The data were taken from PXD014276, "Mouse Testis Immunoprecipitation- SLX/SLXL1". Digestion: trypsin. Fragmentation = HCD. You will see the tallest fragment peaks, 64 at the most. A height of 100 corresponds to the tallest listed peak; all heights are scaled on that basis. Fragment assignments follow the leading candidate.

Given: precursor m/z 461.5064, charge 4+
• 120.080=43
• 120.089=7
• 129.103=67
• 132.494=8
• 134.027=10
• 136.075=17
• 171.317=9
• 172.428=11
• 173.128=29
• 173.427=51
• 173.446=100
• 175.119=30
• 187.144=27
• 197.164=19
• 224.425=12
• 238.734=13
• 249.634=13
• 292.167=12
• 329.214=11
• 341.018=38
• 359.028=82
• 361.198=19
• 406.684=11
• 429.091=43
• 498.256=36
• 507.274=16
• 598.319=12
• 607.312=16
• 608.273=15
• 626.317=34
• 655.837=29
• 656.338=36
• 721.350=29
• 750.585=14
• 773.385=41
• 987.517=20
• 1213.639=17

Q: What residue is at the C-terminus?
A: It is arginine (R).

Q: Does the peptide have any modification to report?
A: None to report.

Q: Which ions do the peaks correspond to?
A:
- 120.080: imm. F
- 773.385: y5
- 656.338: y10++ 13C
- 498.256: y3
- 626.317: y4
- 175.119: y1
- 655.837: y10++
- 987.517: y7
- 361.198: y2
- 136.075: imm. Y
- 607.312: y9++
- 249.634: y3++

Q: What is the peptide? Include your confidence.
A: KLYKPPETIFQHWR
Probability correct: 99%
Competing matches: none

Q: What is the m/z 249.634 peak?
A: m/z 249.634 is due to y3++, that is, the last 3 residues (HWR), charge 2+.